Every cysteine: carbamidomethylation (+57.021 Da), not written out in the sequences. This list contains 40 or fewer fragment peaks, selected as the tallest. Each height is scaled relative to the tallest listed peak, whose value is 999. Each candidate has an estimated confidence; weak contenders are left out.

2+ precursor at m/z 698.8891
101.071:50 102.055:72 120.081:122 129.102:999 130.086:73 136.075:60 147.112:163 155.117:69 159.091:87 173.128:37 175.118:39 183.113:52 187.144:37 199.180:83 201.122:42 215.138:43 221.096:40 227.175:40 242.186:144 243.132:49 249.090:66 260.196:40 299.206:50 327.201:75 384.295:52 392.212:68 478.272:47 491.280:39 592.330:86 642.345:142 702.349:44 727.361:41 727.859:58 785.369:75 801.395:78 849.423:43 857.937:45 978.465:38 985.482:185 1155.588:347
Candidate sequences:
1. LKGISICFSMLK, probability 99%
Formula: C63H109N15O16S2 | Calculated mass: 1395.7618 Da | Cleavages seen: 8 of 11 | Observed mass: 1395.764 Da
What each peak is: y1 at 147.112; y2 at 260.196; y4 at 478.272; y6 at 785.369; y8 at 985.482; y10 at 1155.588; y11^2+ at 642.345; b2 at 242.186; b3 at 299.206; y1-18 at 129.102; y1-17 at 130.086; imm. F at 120.081

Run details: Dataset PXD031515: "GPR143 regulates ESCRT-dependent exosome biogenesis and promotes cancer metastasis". Taxon: Homo sapiens. What were the spectra measured on? Q Exactive.